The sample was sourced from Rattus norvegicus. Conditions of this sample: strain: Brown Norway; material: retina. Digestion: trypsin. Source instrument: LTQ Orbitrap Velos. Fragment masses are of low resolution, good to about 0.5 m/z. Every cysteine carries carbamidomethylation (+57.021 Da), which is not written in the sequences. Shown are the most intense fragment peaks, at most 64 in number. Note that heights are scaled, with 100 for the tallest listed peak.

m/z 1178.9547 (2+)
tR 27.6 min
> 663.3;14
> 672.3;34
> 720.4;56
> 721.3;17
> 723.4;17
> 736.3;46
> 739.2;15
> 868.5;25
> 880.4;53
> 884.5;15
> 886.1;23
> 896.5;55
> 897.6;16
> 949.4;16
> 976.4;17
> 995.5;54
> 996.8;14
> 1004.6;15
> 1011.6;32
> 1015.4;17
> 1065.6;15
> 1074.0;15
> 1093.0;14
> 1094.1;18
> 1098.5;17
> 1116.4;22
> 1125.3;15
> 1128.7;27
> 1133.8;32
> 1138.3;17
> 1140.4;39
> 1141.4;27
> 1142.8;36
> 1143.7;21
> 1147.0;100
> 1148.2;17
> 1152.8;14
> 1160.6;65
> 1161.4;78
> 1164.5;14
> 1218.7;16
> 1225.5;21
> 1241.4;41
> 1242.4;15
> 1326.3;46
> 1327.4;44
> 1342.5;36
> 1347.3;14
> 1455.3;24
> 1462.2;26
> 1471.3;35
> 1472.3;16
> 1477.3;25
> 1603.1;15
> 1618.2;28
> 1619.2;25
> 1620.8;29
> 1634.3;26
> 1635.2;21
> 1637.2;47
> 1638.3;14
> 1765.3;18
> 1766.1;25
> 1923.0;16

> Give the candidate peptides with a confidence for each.
GDFSGQMYETTEDCPSTM(ox)ER
Confidence: 0.98

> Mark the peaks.
y(6) at 736.3 | y(7) at 896.5 | y(8) at 1011.6 | y(9) at 1140.4 | y(10) at 1241.4 | y(11) at 1342.5 | y(12) at 1471.3 | y(18)^2 at 1093.0 | b(7) at 723.4 | b(8) at 886.1 | b(9) at 1015.4 | b(10) at 1116.4 | b(8)-H2O at 868.5 | b(10)-H2O at 1098.5 | y(7) iso1 at 897.6 | y(9) iso1 at 1141.4 | y(10) iso1 at 1242.4 | y(12) iso1 at 1472.3

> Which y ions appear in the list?
y6, y7, y8, y9, y10, y11, y12 and y18.

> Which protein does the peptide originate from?
Gamma-crystallin S (Crygs, P0C5E9), residues 102 to 121.

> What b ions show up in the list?
b7, b8, b9 and b10.

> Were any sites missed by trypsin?
It has none.